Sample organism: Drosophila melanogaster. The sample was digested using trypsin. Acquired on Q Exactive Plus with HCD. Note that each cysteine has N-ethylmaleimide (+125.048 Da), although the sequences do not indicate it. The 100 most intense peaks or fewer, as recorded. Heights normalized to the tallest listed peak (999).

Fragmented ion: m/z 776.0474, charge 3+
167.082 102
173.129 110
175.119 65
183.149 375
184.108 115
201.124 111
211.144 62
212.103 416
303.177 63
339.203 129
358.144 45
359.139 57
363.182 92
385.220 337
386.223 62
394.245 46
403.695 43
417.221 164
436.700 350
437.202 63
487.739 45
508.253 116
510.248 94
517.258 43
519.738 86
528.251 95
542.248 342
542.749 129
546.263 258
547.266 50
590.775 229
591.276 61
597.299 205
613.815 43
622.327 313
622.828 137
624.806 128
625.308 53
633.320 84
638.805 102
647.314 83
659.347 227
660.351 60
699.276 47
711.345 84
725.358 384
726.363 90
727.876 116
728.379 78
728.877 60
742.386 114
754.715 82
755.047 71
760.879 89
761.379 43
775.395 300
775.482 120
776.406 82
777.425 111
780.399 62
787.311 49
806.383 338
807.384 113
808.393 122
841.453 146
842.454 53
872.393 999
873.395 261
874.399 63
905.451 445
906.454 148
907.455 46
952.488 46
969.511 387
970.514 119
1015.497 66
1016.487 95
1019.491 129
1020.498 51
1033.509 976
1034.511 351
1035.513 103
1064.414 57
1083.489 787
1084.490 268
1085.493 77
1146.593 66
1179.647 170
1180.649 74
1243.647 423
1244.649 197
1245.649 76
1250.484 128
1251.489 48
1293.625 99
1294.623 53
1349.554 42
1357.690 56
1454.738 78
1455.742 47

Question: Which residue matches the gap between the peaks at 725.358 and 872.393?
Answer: Between the peaks lies a gap of 147.035, matching methionine (M) with oxidation, for which the residue mass is 147.035.

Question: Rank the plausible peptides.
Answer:
* RLDPDQM(ox)PNPIQVM(ox)IENQR, probability 99%

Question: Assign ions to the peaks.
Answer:
- y1+, 175.119
- y2+, 303.177
- y3+, 417.221
- y4+, 546.263
- y5+, 659.347
- y6+, 806.383
- y6++, 403.695
- y7+, 905.451
- y8+, 1033.509
- y8++, 517.258
- y9+, 1146.593
- y10+, 1243.647
- y10++, 622.327
- y11+, 1357.690
- y12+, 1454.738
- y12++, 727.876
- b3+, 385.220
- b5+, 597.299
- b6+, 725.358
- b6++, 363.182
- b7+, 872.393
- b7++, 436.700
- b9+, 1083.489
- b9++, 542.248
- b10++, 590.775
- b11+, 1293.625
- b11++, 647.314
- b12++, 711.345
- b13++, 760.879
- y4-H2O+, 528.251
- y6-CH4SO+, 742.386
- y7-CH4SO+, 841.453
- y8-CH4SO+, 969.511
- y8-H2O+, 1015.497
- y8-NH3+, 1016.487
- y8-H2O++, 508.253
- y10-CH4SO+, 1179.647
- y10-NH3++, 613.815
- b3-H2O++, 184.108
- b7-CH4SO+, 808.393
- b9-CH4SO+, 1019.491
- b11-NH3++, 638.805
- p-CH4SO+++, 754.715
- int(PI-CO), 183.149
- int(PI), 211.144
- int(PN), 212.103
- int(PIQ), 339.203
- int(M(ox)PN), 359.139
- int(PDQM(ox)PN), 699.276
- b3+ M+1, 386.223
- b7++ M+1, 437.202
- b9++ M+1, 542.749
- y4+ M+1, 547.266
- b10++ M+1, 591.276
- y10++ M+1, 622.828
- y5+ M+1, 660.351
- b6+ M+1, 726.363
- y12++ M+1, 728.379
- y12++ M+2, 728.877
- p-CH4SO+++ M+1, 755.047
- b13++ M+1, 761.379
- y6+ M+1, 807.384
- y7-CH4SO+ M+1, 842.454
- b7+ M+1, 873.395
- b7+ M+2, 874.399
- y7+ M+1, 906.454
- y7+ M+2, 907.455
- y8-CH4SO+ M+1, 970.514
- b9-CH4SO+ M+1, 1020.498
- y8+ M+1, 1034.511
- y8+ M+2, 1035.513
- b9+ M+1, 1084.490
- b9+ M+2, 1085.493
- y10-CH4SO+ M+1, 1180.649
- y10+ M+1, 1244.649
- y10+ M+2, 1245.649
- b11+ M+1, 1294.623
- y12+ M+1, 1455.742